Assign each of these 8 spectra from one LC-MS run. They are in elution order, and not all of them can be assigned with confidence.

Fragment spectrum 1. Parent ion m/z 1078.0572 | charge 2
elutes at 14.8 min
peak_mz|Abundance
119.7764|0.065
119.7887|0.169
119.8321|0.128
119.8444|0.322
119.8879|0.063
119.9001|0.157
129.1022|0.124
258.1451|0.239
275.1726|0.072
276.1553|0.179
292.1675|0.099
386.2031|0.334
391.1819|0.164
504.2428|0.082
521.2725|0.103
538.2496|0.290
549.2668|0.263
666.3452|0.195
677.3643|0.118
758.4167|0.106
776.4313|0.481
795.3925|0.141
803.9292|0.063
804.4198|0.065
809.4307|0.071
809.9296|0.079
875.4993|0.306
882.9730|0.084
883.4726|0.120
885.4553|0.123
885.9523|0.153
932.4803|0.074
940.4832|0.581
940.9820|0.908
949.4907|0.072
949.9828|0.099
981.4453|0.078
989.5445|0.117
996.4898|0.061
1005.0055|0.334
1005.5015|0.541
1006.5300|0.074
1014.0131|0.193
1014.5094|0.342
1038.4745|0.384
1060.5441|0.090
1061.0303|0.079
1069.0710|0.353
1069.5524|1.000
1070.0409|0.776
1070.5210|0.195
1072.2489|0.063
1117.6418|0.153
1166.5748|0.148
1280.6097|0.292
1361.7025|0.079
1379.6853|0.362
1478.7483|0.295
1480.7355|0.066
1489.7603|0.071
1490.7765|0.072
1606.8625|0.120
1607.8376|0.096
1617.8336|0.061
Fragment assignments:
  276.1553 y2
  391.1819 y3
  538.2496 y4
  666.3452 y5
  795.3925 y6
  981.4453 y8
  1038.4745 y9
  1166.5748 y10
  1280.6097 y11
  1379.6853 y12
  1478.7483 y13
  1606.8625 y14
  803.9292 y14^2
  885.4553 y15^2
  949.4907 y16^2
  258.1451 b3
  386.2031 b4
  549.2668 b5
  677.3643 b6
  776.4313 b7
  875.4993 b8
  989.5445 b9
  1117.6418 b10
  1489.7603 b14
  1617.8336 b15
  809.4307 b15^2
  882.9730 b16^2
  940.4832 b17^2
  1005.0055 b18^2
  129.1022 y1-H2O
  940.9820 y16-NH3^2
  758.4167 b7-H2O
  996.4898 b18-NH3^2
  521.2725 a5
  1069.5524 parent-NH3^2
  292.1675 internal-YK
  809.9296 b15^2+i
  883.4726 b16^2+i
  885.9523 y15^2+i
  1005.5015 b18^2+i
  1490.7765 b14+i
Match: SGLQYKVVNKGGEEKFDEK
Estimated probability: 0.99
Other possibilities: none in contention
Molecular formula: C95H151N25O32
Protein's organism: Akkermansia muciniphila

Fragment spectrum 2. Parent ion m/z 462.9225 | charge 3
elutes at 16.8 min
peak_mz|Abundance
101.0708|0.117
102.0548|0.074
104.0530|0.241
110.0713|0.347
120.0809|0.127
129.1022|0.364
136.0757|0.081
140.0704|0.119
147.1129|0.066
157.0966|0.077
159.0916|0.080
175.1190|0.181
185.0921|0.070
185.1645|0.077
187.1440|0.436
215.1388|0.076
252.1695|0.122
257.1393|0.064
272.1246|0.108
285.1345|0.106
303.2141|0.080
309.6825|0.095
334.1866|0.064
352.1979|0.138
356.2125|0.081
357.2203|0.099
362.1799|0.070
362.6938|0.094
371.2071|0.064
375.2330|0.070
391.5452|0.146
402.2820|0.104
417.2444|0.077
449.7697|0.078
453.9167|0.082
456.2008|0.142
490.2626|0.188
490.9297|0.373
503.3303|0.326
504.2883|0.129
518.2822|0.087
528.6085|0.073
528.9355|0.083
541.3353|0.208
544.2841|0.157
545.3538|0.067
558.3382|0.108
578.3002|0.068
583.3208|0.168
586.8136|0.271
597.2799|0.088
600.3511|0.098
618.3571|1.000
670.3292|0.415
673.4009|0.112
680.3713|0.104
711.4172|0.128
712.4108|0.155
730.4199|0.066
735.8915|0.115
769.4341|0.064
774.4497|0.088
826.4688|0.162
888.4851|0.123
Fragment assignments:
  147.1129 y1
  303.2141 y2
  402.2820 y3
  503.3303 y4
  252.1695 y4^2
  618.3571 y5
  309.6825 y5^2
  774.4497 y7
  888.4851 y8
  518.2822 y9^2
  586.8136 y10^2
  391.5452 y10^3
  215.1388 b2
  352.1979 b3
  670.3292 b6
  129.1022 y1-H2O
  600.3511 y5-H2O
  578.3002 y10-NH3^2
  334.1866 b3-H2O
  187.1440 a2
  157.0966 internal-GV
  257.1393 internal-HF-CO
  272.1246 internal-GVD
  285.1345 internal-HF
  456.2008 internal-HFNG
  110.0713 imm(H)
  120.0809 imm(F)
Match: TLHFNGVDTVRK
Estimated probability: 0.99
Other possibilities: none in contention
Molecular formula: C61H99N19O18
Protein's organism: Akkermansia muciniphila

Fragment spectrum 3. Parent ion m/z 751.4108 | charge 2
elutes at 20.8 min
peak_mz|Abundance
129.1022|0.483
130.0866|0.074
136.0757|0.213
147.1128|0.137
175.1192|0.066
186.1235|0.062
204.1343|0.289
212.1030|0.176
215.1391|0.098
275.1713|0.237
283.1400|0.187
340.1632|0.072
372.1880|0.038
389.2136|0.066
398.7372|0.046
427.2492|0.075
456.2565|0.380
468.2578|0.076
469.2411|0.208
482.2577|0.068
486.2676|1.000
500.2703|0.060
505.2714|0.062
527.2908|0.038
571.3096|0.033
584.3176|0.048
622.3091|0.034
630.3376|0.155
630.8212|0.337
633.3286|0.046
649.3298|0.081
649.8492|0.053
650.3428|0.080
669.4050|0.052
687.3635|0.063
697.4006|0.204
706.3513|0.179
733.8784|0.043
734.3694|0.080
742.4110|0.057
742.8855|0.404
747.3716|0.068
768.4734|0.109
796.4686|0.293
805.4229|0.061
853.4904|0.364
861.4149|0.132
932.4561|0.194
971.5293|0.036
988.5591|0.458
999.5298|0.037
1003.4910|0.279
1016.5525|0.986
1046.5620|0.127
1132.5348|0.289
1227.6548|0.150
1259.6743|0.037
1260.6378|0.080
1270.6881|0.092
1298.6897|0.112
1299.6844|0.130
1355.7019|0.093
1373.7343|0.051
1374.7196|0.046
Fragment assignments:
  147.1128 y1
  204.1343 y2
  275.1713 y3
  389.2136 y4
  486.2676 y5
  649.3298 y6
  706.3513 y7
  805.4229 y8
  1046.5620 y11
  456.2565 b4
  527.2908 b5
  584.3176 b6
  697.4006 b7
  796.4686 b8
  398.7372 b8^2
  853.4904 b9
  427.2492 b9^2
  1016.5525 b10
  1227.6548 b12
  1298.6897 b13
  649.8492 b13^2
  1355.7019 b14
  129.1022 y1-H2O
  130.0866 y1-NH3
  186.1235 y2-H2O
  372.1880 y4-NH3
  469.2411 y5-NH3
  999.5298 b10-NH3
  500.2703 b10-NH3^2
  669.4050 a7
  768.4734 a8
  988.5591 a10
  1270.6881 a13
  742.4110 parent-H2O^2
  212.1030 internal-PN
  283.1400 internal-PNA
  340.1632 internal-PNAG
  136.0757 imm(Y)
  1299.6844 b13+i
Match: RIADAGLVGYPNAGK
Estimated probability: 0.99
Other possibilities: none in contention
Molecular formula: C66H108N20O20
Protein's organism: Akkermansia muciniphila

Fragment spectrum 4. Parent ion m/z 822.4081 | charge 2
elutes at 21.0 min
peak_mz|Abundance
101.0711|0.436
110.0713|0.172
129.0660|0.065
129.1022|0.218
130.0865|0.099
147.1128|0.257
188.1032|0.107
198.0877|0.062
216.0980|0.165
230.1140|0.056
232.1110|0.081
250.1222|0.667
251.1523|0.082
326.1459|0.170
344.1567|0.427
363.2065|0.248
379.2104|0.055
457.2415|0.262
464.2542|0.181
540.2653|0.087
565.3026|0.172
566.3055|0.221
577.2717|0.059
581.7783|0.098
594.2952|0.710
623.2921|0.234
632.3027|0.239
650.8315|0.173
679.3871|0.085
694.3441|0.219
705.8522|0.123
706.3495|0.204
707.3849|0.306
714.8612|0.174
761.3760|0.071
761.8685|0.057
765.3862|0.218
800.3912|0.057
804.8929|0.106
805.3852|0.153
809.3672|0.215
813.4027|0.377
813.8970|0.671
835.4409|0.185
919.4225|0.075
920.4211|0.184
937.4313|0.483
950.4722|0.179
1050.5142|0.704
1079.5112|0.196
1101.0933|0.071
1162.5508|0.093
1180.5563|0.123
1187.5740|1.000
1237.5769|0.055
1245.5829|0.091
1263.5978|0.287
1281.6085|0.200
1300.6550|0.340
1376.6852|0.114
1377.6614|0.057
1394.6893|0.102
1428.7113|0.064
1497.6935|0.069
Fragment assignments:
  147.1128 y1
  250.1222 y2
  363.2065 y3
  464.2542 y4
  565.3026 y5
  694.3441 y6
  809.3672 y7
  937.4313 y8
  1050.5142 y9
  1187.5740 y10
  1300.6550 y11
  650.8315 y11^2
  1428.7113 y12
  714.8612 y12^2
  765.3862 y13^2
  216.0980 b2
  344.1567 b3
  457.2415 b4
  594.2952 b5
  707.3849 b6
  835.4409 b7
  950.4722 b8
  1079.5112 b9
  540.2653 b9^2
  1180.5563 b10
  1281.6085 b11
  1394.6893 b12
  1497.6935 b13
  129.1022 y1-H2O
  130.0865 y1-NH3
  232.1110 y2-H2O
  919.4225 y8-H2O
  705.8522 y12-H2O^2
  706.3495 y12-NH3^2
  198.0877 b2-H2O
  326.1459 b3-H2O
  577.2717 b5-NH3
  1162.5508 b10-H2O
  581.7783 b10-H2O^2
  1263.5978 b11-H2O
  632.3027 b11-H2O^2
  1376.6852 b12-H2O
  1377.6614 b12-NH3
  188.1032 a2
  566.3055 a5
  679.3871 a6
  813.4027 parent-H2O^2
  813.8970 parent-NH3^2
  230.1140 internal-TQ
  251.1523 internal-LH
  379.2104 internal-QLH
  101.0711 imm(Q)
  110.0713 imm(H)
Match: NTQLHLQDETTICK
Estimated probability: 0.99
Other possibilities: none in contention
Molecular formula: C68H114N20O25S
Protein's organism: Akkermansia muciniphila

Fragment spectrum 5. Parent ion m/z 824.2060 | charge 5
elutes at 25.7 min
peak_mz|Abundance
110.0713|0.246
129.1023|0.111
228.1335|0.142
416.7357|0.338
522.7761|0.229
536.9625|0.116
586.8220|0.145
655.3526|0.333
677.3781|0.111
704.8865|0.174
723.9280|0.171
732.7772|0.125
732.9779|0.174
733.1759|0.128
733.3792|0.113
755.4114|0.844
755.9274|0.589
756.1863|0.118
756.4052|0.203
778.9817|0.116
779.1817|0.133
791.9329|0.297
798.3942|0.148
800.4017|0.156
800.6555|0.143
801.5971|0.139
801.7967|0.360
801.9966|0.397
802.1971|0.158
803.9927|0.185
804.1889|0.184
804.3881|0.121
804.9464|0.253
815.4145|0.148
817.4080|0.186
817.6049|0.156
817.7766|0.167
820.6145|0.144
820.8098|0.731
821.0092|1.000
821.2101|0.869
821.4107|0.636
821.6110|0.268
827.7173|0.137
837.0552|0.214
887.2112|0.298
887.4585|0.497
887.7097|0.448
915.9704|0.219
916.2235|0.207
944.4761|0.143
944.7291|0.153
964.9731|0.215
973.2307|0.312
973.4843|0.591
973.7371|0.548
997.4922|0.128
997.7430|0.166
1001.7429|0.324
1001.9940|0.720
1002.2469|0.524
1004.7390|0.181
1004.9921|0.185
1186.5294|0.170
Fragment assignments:
  416.7357 y7^2
  522.7761 y9^2
  586.8220 y10^2
  655.3526 y11^2
  704.8865 y12^2
  755.4114 y13^2
  804.9464 y14^2
  536.9625 y14^3
  228.1335 b2
  1186.5294 b19^2
  915.9704 y16-H2O^2
  110.0713 imm(H)
Match: INDDNPNHHLWNNRGVWWCHVTVHKPDSTAERLR
Estimated probability: 0.90
Other possibilities: none in contention
Molecular formula: C180H266N60O51S
Protein's organism: Akkermansia muciniphila

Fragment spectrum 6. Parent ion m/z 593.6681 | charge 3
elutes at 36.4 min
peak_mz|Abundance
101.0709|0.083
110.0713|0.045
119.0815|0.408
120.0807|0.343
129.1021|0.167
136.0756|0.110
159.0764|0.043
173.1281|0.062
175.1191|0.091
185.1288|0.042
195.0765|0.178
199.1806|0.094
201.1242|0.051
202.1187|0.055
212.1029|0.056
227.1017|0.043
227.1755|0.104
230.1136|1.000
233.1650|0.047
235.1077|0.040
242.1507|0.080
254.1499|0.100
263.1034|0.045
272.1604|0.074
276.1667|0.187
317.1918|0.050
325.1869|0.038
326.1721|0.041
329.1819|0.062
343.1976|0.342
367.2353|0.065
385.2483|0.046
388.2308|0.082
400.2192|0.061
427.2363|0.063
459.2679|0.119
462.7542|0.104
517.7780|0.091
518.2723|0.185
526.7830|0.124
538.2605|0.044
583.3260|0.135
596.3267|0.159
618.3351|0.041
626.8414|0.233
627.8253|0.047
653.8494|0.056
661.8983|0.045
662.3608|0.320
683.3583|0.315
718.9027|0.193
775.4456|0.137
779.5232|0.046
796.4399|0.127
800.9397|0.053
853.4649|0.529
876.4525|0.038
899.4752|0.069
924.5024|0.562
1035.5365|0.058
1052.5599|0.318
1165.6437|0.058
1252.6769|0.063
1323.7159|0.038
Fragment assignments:
  175.1191 y1
  317.1918 y3
  388.2308 y4
  459.2679 y5
  596.3267 y6
  683.3583 y7
  796.4399 y8
  853.4649 y9
  427.2363 y9^2
  924.5024 y10
  462.7542 y10^2
  1052.5599 y11
  526.7830 y11^2
  1165.6437 y12
  583.3260 y12^2
  1252.6769 y13
  626.8414 y13^2
  1323.7159 y14
  662.3608 y14^2
  718.9027 y15^2
  775.4456 y16^2
  230.1136 b2
  343.1976 b3
  1035.5365 y11-NH3
  517.7780 y11-H2O^2
  518.2723 y11-NH3^2
  618.3351 y13-NH3^2
  653.8494 y14-NH3^2
  212.1029 b2-H2O
  325.1869 b3-H2O
  326.1721 b3-NH3
  202.1187 a2
  159.0764 internal-AS
  173.1281 internal-SL-CO
  185.1288 internal-LA
  199.1806 internal-LL-CO
  201.1242 internal-SL
  227.1755 internal-LL
  242.1507 internal-QL
  254.1499 internal-LAS-H2O
  272.1604 internal-LAS
  329.1819 internal-SLQ
  400.2192 internal-ASLQ
  101.0709 imm(Q)
  110.0713 imm(H)
Match: TQLLASLQAGLSHAAAAR
Estimated probability: 0.99
Other possibilities: none in contention
Molecular formula: C76H131N25O24
Protein's organism: Akkermansia muciniphila

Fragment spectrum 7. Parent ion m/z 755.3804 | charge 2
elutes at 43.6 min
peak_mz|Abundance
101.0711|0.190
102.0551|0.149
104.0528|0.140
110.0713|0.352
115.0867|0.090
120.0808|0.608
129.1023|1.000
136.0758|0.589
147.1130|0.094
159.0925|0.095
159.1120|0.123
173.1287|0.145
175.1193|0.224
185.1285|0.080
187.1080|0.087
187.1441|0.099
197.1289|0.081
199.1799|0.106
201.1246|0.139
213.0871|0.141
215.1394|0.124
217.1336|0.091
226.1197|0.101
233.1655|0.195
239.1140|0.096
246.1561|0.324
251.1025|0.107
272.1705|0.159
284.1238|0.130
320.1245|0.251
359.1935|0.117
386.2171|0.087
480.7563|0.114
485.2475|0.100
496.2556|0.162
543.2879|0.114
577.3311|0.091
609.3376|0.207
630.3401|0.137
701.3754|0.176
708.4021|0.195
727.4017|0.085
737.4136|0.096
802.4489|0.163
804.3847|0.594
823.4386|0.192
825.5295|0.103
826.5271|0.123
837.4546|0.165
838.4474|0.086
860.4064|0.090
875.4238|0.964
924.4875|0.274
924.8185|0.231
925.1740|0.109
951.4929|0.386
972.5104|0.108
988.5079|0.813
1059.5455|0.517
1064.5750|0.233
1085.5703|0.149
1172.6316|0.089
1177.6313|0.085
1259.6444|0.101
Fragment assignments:
  175.1193 y1
  272.1705 y2
  386.2171 y3
  630.3401 y5
  701.3754 y6
  804.3847 y7
  875.4238 y8
  988.5079 y9
  1059.5455 y10
  1172.6316 y11
  251.1025 b2
  320.1245 b3-H2O
  359.1935 internal-SSLA
  104.0528 imm(M)
  136.0758 imm(Y)
Match: YSSLALACAMLNPR
Estimated probability: 0.99
Other possibilities: none in contention
Molecular formula: C65H108N18O19S2
Protein's organism: Akkermansia muciniphila
Apparently also in the isolation window: LTYKAPQPDAIINEVIFSSR (3+), giving b2 215.1394, y4 496.2556, b5 577.3311, y5 609.3376, y6 708.4021, b7 802.4489, y8 951.4929, y9 1064.5750, b10 1085.5703

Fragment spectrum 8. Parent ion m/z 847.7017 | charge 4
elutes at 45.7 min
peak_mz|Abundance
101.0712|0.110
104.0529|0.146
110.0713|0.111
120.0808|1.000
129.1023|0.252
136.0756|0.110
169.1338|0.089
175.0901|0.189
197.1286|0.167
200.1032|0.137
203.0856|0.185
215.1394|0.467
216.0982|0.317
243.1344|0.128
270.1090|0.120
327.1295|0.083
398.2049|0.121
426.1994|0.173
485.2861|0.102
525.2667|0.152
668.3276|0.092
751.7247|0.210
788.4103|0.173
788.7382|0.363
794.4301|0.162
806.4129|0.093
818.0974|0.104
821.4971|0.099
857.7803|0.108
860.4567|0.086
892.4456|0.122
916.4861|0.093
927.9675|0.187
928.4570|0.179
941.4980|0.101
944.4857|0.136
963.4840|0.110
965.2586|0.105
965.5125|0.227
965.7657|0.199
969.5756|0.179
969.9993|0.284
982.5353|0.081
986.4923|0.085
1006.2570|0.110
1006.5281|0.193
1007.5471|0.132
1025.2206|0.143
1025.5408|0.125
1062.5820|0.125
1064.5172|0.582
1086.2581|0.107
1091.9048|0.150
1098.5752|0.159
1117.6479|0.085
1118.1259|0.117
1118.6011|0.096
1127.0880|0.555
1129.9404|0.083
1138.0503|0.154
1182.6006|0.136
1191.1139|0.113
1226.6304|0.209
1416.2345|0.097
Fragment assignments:
  969.5756 y9
  485.2861 y9^2
  1117.6479 y22^2
  1062.5820 y30^3
  1086.2581 y31^3
  203.0856 b2
  129.1023 y1-H2O
  175.0901 a2
  1129.9404 parent^3
  104.0529 imm(M)
  110.0713 imm(H)
Match: MAIENDVHMIGMSSLAAGHKVLLPALVEELAK
Estimated probability: 0.60
Other possibilities: none in contention

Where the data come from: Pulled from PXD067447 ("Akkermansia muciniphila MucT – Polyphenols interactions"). Sample from Akkermansia muciniphila ATCC BAA-835. Sample conditions: strain: MucT (ATCC BAA-835); material: cells; medium: basal medium; treatment: vehicle control; time: 12 h. The digestion used trypsin. Instrument used: Orbitrap Exploris 480. Fragmentation used: HCD.